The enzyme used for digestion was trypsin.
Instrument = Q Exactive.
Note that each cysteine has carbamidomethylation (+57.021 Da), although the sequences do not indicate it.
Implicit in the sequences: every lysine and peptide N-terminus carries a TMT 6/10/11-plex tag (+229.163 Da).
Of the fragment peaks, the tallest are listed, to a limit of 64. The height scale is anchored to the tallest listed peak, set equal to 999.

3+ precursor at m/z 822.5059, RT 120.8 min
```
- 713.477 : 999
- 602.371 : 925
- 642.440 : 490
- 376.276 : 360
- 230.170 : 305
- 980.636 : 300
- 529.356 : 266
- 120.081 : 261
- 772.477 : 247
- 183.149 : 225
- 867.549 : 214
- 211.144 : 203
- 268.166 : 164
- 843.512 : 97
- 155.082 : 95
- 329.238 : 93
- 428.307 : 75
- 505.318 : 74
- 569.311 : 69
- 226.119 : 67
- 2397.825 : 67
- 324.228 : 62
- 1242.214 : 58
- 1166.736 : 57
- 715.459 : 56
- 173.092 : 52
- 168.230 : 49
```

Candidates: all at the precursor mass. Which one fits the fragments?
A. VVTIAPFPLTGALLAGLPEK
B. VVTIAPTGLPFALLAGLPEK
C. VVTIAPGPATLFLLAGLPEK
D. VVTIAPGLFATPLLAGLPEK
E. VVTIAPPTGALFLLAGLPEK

D, i.e. VVTIAPGLFATPLLAGLPEK. b and y ions matched in the spectrum: 11 for A, 11 for B, 12 for C, 14 for D and 11 for E.

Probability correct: 99%
Identified fragments:
m/z 120.081: immonium F
m/z 155.082: PG internal
m/z 173.092: AT internal
m/z 183.149: PL-28 internal
m/z 211.144: PL internal
m/z 226.119: APG internal
m/z 230.170: cleaved tag
m/z 268.166: PGL internal
m/z 324.228: PLL internal
m/z 329.238: b1
m/z 376.276: y1
m/z 428.307: b2
m/z 505.318: y2
m/z 529.356: b3
m/z 602.371: y3
m/z 642.440: b4
m/z 713.477: b5
m/z 715.459: y4
m/z 772.477: y5
m/z 843.512: y6
m/z 867.549: b7
m/z 980.636: b8
m/z 1166.736: y9